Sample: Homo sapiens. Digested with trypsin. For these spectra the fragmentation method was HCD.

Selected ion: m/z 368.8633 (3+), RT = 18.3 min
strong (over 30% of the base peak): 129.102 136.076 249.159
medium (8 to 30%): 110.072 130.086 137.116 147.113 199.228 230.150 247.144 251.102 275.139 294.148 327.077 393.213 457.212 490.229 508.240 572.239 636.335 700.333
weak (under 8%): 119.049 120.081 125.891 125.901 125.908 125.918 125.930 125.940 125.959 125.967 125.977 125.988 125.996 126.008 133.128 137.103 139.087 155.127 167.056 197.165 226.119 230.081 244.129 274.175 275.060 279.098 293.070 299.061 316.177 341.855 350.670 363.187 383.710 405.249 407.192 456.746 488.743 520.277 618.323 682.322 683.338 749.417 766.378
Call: KYIKDYM(ox)K, very strong, 99%
Molecular formula: C51H81N11O14S
Calculated monoisotopic mass: 1103.5685 Da
Mass error: -0.4 ppm
Intensity explained: 58%
Backbone bonds with an ion: 6 of 7
Precursor neutral mass: 1103.568 Da
Order taken from the database: Y2-I3
Fragment annotation: {"y1-H2O": 129.102, "y1-NH3": 130.086, "imm(Y)": 136.076, "y1": 147.113, "y2-CH4SO": 230.150, "b2-NH3": 275.139, "y2": 294.148, "b5-NH3^2+": 316.177, "y5^2+": 350.670, "prec-NH3^3+": 363.187, "y3-CH4SO": 393.213, "b3": 405.249, "int(KDY)": 407.192, "y7-CH4SO^2+": 456.746, "y3": 457.212, "y7^2+": 488.743, "y4-CH4SO": 508.240, "int(YIKD)": 520.277, "y4": 572.239, "y5-CH4SO": 636.335, "y5-H2O": 682.322, "y5": 700.333, "y6-CH4SO": 749.417}